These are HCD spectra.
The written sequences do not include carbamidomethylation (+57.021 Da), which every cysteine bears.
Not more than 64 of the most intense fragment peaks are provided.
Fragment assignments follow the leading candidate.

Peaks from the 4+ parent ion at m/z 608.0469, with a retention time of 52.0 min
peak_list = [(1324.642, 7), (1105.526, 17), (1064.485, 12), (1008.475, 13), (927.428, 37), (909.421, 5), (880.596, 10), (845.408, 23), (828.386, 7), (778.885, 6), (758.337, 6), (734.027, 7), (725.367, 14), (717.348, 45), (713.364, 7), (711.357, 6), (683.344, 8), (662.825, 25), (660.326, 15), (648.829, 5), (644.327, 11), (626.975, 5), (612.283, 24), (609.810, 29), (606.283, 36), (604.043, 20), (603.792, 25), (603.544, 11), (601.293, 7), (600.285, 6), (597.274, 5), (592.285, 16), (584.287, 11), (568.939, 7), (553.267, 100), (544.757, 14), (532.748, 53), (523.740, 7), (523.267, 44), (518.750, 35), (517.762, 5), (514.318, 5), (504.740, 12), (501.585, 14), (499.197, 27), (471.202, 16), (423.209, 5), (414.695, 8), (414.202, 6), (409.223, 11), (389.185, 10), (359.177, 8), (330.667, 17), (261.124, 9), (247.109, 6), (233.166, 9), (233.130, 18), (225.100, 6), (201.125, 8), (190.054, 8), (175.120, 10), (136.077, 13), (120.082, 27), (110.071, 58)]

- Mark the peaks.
  y1 at 175.120 | y3 at 409.223 | y4 at 523.267 | y5 at 660.326 | y5^2 at 330.667 | y6 at 717.348 | y6^2 at 359.177 | y7 at 845.408 | y7^2 at 423.209 | y8 at 1008.475 | y8^2 at 504.740 | y9 at 1105.526 | y9^2 at 553.267 | y10^2 at 609.810 | y11^2 at 683.344 | y12^3 at 501.585 | y14^3 at 568.939 | y16^3 at 644.327 | y17^4 at 517.762 | b4 at 499.197 | b5 at 612.283 | b6 at 725.367 | b8 at 927.428 | b9 at 1064.485 | b9^2 at 532.748 | b10^2 at 606.283 | b11 at 1324.642 | b11^2 at 662.825 | b12^2 at 711.357 | y7-17 at 828.386 | y7-18^2 at 414.202 | y7-17^2 at 414.695 | y9-17^2 at 544.757 | y10-17^2 at 601.293 | b8-18 at 909.421 | b9-18^2 at 523.740 | b10-18^2 at 597.274 | a2 at 247.109 | a4 at 471.202 | a5 at 584.287 | parent-18^4 at 603.544 | parent-17^4 at 603.792 | LS internal at 201.125 | SH internal at 225.100 | PY-28 internal at 233.130 | PY internal at 261.124 | PYQ internal at 389.185 | imm. H at 110.071 | imm. F at 120.082 | imm. Y at 136.077 | parent-17^4 M+1 at 604.043

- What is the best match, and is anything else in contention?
  [Gln->pyro-Glu]-QYSHLLSDHFLPYQGHNSFR (99%)